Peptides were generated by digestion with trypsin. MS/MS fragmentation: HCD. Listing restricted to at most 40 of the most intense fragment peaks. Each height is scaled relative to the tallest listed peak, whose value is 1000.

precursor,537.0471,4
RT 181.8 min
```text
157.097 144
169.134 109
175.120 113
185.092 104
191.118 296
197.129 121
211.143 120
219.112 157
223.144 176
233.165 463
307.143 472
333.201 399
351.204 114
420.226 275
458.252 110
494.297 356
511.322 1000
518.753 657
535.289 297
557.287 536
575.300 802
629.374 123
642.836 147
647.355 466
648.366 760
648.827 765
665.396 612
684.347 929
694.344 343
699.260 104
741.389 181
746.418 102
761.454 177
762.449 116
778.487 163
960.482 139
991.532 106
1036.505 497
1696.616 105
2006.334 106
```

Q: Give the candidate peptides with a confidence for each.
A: [Carbamyl]-IPSPVKLAFIDNLHHLC[Carbamidomethyl]K 95%

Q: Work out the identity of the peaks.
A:
684.347  y11 2+
575.300  y9 2+
648.827  y10 2+
648.366  b6-NH3
518.753  y8 2+
665.396  b6
557.287  y4
1036.505  y8
307.143  y2
333.201  b6 2+
694.344  y5
191.118  AF-CO internal
420.226  y3
761.454  b7-NH3
778.487  b7
219.112  AF internal
157.097  b1
197.129  PV internal
169.134  PV-CO internal
991.532  b17-NH3 2+
185.092  PS internal